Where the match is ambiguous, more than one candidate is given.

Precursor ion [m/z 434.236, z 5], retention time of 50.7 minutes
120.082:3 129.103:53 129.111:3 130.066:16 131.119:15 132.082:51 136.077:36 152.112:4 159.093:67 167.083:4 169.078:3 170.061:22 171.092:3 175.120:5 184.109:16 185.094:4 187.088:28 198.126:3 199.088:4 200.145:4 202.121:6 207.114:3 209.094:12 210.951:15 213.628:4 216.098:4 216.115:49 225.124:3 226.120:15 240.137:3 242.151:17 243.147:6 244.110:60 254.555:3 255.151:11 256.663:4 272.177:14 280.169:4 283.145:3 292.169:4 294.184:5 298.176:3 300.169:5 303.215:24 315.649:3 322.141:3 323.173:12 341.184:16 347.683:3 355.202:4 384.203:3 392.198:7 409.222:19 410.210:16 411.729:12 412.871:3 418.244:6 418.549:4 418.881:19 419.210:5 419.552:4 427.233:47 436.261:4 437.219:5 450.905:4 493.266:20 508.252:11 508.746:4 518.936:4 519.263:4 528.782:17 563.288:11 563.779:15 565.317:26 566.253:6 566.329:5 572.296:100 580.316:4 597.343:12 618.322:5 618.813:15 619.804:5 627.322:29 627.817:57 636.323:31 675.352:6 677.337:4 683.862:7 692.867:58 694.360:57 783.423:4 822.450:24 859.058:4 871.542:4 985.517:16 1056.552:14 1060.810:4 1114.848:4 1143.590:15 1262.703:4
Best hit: NKPSLGWLQSAYKEFDRK
Probability correct: 99%
Chemical formula: C99H151N27O28
Intensity explained: 70%
Backbone bonds with an ion: 13 of 17
From protein: Rho GTPase-activating protein 8 (ARHGAP8, P85298)
Location: 83-100
Organism: Homo sapiens
Residues the ladder does not order: N1-K2, P3-S4, L5-G6, R17-K18
Ion assignments: 120.082 = F immonium, 129.103 = y1-H2O+, 136.077 = Y immonium, 152.112 = y2++, 159.093 = W immonium, 167.083 = PS-H2O internal, 185.094 = PS internal, 216.098 = QS internal, 216.115 = GW-CO internal, 226.120 = b2-NH3+, 242.151 = LQ internal, 243.147 = b2+, 244.110 = GW internal, 280.169 = PSL-H2O internal, 292.169 = YK internal, 298.176 = PSL internal, 303.215 = y2+, 322.141 = SAY internal, 323.173 = b3-NH3+, 347.683 = y5++, 355.202 = PSLG internal, 409.222 = b4-H2O+, 410.210 = b4-NH3+, 411.729 = y6++, 418.244 = y3+, 419.210 = FDR internal, 427.233 = b4+, 493.266 = y7++, 528.782 = y8++, 563.288 = y9-H2O++, 563.779 = y9-NH3++, 565.317 = y4+, 572.296 = y9++, 580.316 = b6-NH3+, 597.343 = b6+, 627.322 = y10-H2O++, 627.817 = y10-NH3++, 636.323 = y10++, 677.337 = y5-NH3+, 683.862 = y11-H2O++, 692.867 = y11++, 694.360 = y5+, 783.423 = b7+, 822.450 = y6+, 985.517 = y7+, 1056.552 = y8+, 1143.590 = y9+

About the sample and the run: Sample species: Homo sapiens. Peptides were generated by digestion with trypsin. Fragmentation type: HCD.